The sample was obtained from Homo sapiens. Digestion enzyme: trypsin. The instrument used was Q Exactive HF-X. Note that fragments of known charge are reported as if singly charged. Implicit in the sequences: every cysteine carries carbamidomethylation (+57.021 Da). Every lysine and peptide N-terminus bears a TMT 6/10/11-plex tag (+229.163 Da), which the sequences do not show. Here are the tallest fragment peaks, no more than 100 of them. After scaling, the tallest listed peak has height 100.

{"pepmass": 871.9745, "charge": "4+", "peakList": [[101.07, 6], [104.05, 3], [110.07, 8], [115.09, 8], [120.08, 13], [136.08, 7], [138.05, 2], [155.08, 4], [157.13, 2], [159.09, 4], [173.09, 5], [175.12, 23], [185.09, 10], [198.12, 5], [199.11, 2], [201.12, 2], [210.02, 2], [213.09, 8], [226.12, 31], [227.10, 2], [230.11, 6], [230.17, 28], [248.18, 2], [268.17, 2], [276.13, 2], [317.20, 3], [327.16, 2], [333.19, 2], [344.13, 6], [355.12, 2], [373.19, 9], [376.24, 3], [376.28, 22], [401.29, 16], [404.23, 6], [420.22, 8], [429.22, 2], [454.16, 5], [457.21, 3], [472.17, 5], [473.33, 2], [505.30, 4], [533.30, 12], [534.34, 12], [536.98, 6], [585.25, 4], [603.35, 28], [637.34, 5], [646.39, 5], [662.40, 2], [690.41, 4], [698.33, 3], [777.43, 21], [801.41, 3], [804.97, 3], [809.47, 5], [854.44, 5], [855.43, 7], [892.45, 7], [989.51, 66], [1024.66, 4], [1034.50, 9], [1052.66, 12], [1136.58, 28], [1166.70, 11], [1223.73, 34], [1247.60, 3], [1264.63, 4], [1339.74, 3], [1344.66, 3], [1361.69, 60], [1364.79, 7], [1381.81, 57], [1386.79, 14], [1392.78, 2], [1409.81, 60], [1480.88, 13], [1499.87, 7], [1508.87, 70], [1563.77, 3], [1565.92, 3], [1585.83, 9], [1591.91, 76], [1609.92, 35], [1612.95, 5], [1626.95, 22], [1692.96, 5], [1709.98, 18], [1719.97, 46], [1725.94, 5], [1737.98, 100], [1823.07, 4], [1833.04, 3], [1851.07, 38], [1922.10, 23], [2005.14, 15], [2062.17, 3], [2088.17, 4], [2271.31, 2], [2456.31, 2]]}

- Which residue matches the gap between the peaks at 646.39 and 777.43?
  For a gap of 131.04, the match is methionine (M), with residue mass 131.04.

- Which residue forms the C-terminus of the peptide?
  Arginine [R].

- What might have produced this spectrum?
  GTLKGHNGWVTQIATTPQFPDMILSASR, very high, 99%

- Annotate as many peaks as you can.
  101.07 imm(Q), 104.05 imm(M), 110.07 imm(H), 120.08 imm(F), 155.08 internal AT-H2O, 159.09 imm(W), 173.09 internal AT, 175.12 y1, 185.09 internal PD-CO, 198.12 internal PQ-CO, 199.11 internal TP, 201.12 internal VT, 213.09 internal PD, 226.12 internal PQ, 230.11 internal TQ, 230.17 intact tag, 276.13 internal QF, 327.16 internal TPQ, 333.19 y3, 344.13 internal PDM, 373.19 internal PQF, 420.22 y4, 457.21 internal PDMI, 473.33 a3, 533.30 y5, 646.39 y6, 777.43 y7, 892.45 y8, 989.51 y9, 1024.66 a6, 1052.66 b6, 1136.58 y10, 1166.70 b7, 1223.73 b8, 1247.60 y11-NH3, 1264.63 y11, 1344.66 y12-NH3, 1361.69 y12, 1381.81 a9, 1392.78 b9-NH3, 1409.81 b9, 1480.88 a10, 1508.87 b10, 1563.77 y14, 1591.91 b11-H2O, 1609.92 b11, 1709.98 a12, 1719.97 b12-H2O, 1737.98 b12, 1823.07 a13, 1833.04 b13-H2O, 1851.07 b13, 1922.10 b14, 2005.14 b15-H2O

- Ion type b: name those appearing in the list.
  b6, b7, b8, b9, b10, b11, b12, b13 and b14.

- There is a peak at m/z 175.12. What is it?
  m/z 175.12 is y1: the last residue (R), charge 1+.

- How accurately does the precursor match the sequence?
  theoretical_mz=871.9748; error=-0.4 ppm.

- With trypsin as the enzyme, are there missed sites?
  1 in total, after K4.